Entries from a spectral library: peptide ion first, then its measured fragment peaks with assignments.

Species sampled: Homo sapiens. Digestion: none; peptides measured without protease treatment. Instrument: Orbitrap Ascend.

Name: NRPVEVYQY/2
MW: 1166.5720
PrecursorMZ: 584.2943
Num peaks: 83
118.123 1
119.049 3
123.044 1
129.066 1
129.102 7
136.076 33 immonium Y
147.044 2
165.055 7
169.134 2
181.098 2
182.081 13 y1
183.150 1
197.166 1
229.155 2
242.187 2
247.108 3
254.126 2 b2-17
265.119 10
271.152 3 b2
283.111 2
292.130 15 y2-18
293.114 7 y2-17
310.140 2 y2
311.107 2
326.172 1 int. PVE
329.117 15
342.172 1
356.170 2
357.213 2
359.197 3
364.682 8
372.156 1
398.714 5
421.225 4
422.202 1
430.228 1
442.202 3
454.230 3
456.177 2 y3-17
467.272 1 b4
487.176 2
496.311 1
503.179 1
519.294 1
528.299 2
535.776 2
544.769 3
552.305 3
553.281 13
555.329 2
568.316 1
575.350 3
596.315 19 b5
600.258 2
600.311 2
612.351 1
617.328 4
667.390 4 a6
695.385 41 b6
710.351 2
711.332 5
728.359 22
806.417 2
813.449 5
823.430 2
824.422 7
830.452 5 a7
840.445 2 b7-18
841.443 26
858.449 27 b7
864.378 3
922.361 2
924.477 4
958.509 2 a8
960.476 1
971.456 2
977.459 2
986.505 14 b8
988.363 2
988.476 10
1150.675 8
1167.700 100
1169.420 3
Confidence: 99%